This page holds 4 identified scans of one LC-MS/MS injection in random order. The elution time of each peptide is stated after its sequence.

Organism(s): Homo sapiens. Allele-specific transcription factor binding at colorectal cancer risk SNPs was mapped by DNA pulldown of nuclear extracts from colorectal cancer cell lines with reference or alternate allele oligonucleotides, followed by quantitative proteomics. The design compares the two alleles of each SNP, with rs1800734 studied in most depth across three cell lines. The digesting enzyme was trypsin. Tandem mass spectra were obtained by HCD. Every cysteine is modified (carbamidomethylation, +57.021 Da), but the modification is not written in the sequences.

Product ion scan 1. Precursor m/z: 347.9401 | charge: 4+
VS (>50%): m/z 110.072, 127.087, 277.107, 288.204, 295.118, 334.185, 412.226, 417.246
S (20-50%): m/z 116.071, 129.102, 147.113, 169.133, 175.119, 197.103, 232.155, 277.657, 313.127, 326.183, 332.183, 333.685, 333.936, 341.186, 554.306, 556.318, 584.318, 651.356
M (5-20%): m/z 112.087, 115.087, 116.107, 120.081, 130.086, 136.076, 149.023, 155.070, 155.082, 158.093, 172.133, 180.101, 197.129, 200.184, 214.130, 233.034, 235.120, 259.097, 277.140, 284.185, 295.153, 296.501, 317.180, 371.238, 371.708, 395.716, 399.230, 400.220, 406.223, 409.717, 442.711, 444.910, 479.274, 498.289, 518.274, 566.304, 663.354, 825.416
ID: GPGRPVSSPHELR
Reliability: 0.99
Ion assignments:
m/z 110.072: H immonium
m/z 112.087: R-NH3 immonium
m/z 127.087: a2
m/z 155.082: b2
m/z 158.093: y1-NH3
m/z 169.133: int(PV-CO)
m/z 175.119: y1
m/z 197.129: int(PV)
m/z 214.130: int(GR)
m/z 235.120: int(PH)
m/z 277.657: y4^2
m/z 288.204: y2
m/z 317.180: b7-H2O^2
m/z 326.183: b7^2
m/z 333.685: y12^4
m/z 333.936: y12^4 iso1
m/z 334.185: y12^4 iso2
m/z 341.186: y9^3
m/z 400.220: y3-NH3
m/z 409.717: b9-NH3^2
m/z 412.226: y11^3
m/z 417.246: y3
m/z 554.306: y4
m/z 651.356: b7
m/z 825.416: y7
Eluted at 20.4 min

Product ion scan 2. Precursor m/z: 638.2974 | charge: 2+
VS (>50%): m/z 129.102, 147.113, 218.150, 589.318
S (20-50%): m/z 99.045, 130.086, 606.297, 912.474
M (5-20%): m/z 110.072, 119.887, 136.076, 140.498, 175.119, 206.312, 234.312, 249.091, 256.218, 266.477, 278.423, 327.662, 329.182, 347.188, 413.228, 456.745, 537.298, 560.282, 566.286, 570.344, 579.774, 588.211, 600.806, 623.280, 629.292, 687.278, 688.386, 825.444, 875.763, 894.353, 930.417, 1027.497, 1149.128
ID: M(ox)TDSHVLEEAK
Reliability: 0.99
Ion assignments:
m/z 110.072: H immonium
m/z 129.102: y1-H2O
m/z 130.086: y1-NH3
m/z 147.113: y1
m/z 218.150: y2
m/z 249.091: b2
m/z 329.182: y3-H2O
m/z 347.188: y3
m/z 413.228: y7^2
m/z 456.745: y8^2
m/z 588.211: b5
m/z 589.318: y5
m/z 606.297: p-CH4SO^2
m/z 623.280: b6-CH4SO
m/z 629.292: p-H2O^2
m/z 687.278: b6
m/z 688.386: y6
m/z 825.444: y7
m/z 912.474: y8
m/z 1027.497: y9
Eluted at 23.3 min

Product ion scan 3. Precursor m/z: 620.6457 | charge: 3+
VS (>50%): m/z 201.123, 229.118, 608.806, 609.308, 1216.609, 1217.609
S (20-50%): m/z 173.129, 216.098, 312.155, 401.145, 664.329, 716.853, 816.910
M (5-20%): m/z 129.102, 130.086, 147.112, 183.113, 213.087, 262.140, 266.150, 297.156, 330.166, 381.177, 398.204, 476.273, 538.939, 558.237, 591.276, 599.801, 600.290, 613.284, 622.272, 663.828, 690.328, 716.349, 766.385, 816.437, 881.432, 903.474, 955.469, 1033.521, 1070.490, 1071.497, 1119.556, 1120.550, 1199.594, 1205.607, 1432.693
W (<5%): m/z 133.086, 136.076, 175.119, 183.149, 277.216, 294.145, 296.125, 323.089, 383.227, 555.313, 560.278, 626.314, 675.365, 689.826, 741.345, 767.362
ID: VETVSQPSESPKDTIDK
Reliability: 0.99
Ion assignments:
m/z 129.102: y1-H2O
m/z 130.086: y1-NH3
m/z 147.112: y1
m/z 201.123: a2
m/z 216.098: int(SQ)
m/z 229.118: b2
m/z 262.140: y2
m/z 312.155: b3-H2O
m/z 330.166: b3
m/z 476.273: y4
m/z 555.313: int(PKDTI)
m/z 560.278: y10^2
m/z 599.801: y11-H2O^2
m/z 600.290: y11-NH3^2
m/z 608.806: y11^2
m/z 609.308: y11^2 iso1
m/z 626.314: b6-H2O
m/z 663.828: y12-H2O^2
m/z 664.329: y12-NH3^2
m/z 716.349: y13^2
m/z 816.437: y7
m/z 903.474: y8
m/z 1119.556: y10
m/z 1120.550: y10 iso1
m/z 1199.594: y11-NH3
m/z 1216.609: y11
m/z 1217.609: y11 iso1
Eluted at 36.3 min

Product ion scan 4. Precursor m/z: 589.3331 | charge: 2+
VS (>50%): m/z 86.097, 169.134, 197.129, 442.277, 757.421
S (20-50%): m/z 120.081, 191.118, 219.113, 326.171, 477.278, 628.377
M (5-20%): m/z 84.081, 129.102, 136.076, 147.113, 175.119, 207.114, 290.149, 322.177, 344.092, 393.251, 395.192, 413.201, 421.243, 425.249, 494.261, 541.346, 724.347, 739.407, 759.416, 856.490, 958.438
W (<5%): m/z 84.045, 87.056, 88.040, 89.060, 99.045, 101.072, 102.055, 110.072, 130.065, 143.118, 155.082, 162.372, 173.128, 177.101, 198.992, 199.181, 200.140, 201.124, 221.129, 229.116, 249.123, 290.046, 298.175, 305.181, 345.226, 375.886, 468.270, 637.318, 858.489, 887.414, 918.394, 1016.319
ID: (pyro)-QIPVESVPGIR
Reliability: 0.99
Ion assignments:
m/z 84.045: a1
m/z 86.097: L/I immonium
m/z 101.072: Q immonium
m/z 102.055: E immonium
m/z 155.082: int(PG)
m/z 175.119: y1
m/z 197.129: a2
m/z 201.124: int(VE-CO)
m/z 207.114: b2-H2O
m/z 229.116: int(VE)
m/z 322.177: b3
m/z 326.171: int(PVE)
m/z 345.226: y3
m/z 393.251: a4
m/z 413.201: int(PVES)
m/z 421.243: b4
m/z 425.249: y4-NH3
m/z 442.277: y4
m/z 468.270: y9-H2O^2
m/z 477.278: y9^2
m/z 541.346: y5
m/z 628.377: y6
m/z 637.318: b6
m/z 739.407: y7-H2O
m/z 757.421: y7
m/z 856.490: y8
Eluted at 97.5 min